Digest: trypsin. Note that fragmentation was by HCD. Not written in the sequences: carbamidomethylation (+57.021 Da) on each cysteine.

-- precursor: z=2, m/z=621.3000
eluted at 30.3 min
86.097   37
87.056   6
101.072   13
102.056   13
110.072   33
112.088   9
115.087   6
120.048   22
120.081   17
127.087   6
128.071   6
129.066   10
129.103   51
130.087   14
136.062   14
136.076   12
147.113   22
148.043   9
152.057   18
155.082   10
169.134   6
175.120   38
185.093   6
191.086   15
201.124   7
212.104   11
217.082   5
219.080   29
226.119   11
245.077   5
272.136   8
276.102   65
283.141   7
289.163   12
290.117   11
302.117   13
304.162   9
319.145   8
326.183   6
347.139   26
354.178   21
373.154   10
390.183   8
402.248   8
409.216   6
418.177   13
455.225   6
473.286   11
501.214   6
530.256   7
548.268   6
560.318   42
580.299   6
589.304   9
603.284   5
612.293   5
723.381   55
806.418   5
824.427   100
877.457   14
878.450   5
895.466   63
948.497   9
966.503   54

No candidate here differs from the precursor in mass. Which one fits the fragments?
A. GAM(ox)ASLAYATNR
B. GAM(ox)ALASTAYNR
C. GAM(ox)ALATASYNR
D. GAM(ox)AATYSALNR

Choice D, GAM(ox)AATYSALNR.

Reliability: confident
Assigned peaks: 824.427 y7 | 276.102 b3 | 895.466 y8 | 723.381 y6 | 966.503 y9 | 560.318 y5 | 175.120 y1 | 86.097 imm. L/I | 219.080 internal-AM(ox) | 347.139 b4 | 354.178 b5-CH4SO | 191.086 internal-AM(ox)-CO | 877.457 y8-H2O | 101.072 a2 | 418.177 b5 | 289.163 y2 | 136.076 imm. Y | 473.286 y4 | 290.117 internal-AM(ox)A | 212.104 b3-CH4SO | 129.066 b2 | 948.497 y9-H2O | 112.088 imm. R-NH3 | 589.304 precursor-CH4SO++ | 319.145 a4 | 272.136 y2-NH3 | 402.248 y3 | 390.183 a5 | 283.141 b4-CH4SO | 455.225 b6-CH4SO | 501.214 b6-H2O | 87.056 imm. N | 548.268 y10-H2O++ | 806.418 y7-H2O | 612.293 precursor-H2O++